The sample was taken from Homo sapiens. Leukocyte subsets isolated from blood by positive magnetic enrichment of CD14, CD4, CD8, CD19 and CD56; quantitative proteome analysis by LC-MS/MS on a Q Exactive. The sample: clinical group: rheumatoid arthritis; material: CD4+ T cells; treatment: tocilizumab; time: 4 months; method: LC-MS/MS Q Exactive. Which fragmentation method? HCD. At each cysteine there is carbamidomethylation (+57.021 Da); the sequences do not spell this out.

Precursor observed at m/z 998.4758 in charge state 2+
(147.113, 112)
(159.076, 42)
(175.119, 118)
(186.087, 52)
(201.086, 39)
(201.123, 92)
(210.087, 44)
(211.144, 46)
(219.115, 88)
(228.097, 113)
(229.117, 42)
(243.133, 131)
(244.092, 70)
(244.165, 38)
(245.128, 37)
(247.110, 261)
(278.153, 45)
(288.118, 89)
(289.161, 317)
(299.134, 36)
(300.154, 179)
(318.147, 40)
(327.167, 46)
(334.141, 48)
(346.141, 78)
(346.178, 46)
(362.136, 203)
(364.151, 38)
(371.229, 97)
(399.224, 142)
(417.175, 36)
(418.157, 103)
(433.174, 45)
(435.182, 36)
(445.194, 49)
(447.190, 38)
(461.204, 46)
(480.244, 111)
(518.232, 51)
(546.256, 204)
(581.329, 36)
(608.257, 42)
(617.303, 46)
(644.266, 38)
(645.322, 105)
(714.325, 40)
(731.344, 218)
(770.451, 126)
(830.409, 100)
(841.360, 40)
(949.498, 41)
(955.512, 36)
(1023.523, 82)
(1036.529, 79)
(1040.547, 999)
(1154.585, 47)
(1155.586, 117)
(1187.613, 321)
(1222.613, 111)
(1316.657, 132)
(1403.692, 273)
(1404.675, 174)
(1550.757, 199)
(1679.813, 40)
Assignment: GTSAEFSEFPLVNVNDNR
Confidence: 99%
Lower-ranked matches: n/a
Modifications: none
Molecular formula: C86H130N24O31
Error: +1.8 ppm
Explained intensity: 50%
Bond coverage: 13 of 17
Protein's organism: Homo sapiens
Matched peaks: 1040.55 = y9, 1187.61 = y10, 289.16 = y2, 1403.69 = y12, 731.34 = y6, 1550.76 = y13, 1316.66 = y11, 175.12 = y1, 228.10 = b3-H2O, 830.41 = y7, 288.12 = internal-SAE, 1023.52 = y9-NH3, 346.14 = internal-EFS-H2O, 518.23 = y4, 461.20 = internal-SEFP, 211.14 = internal-PL, 617.30 = y5, 159.08 = b2, 1679.81 = y14, 201.09 = internal-AE, 364.15 = internal-EFS, 245.13 = internal-FP, 299.13 = b4-H2O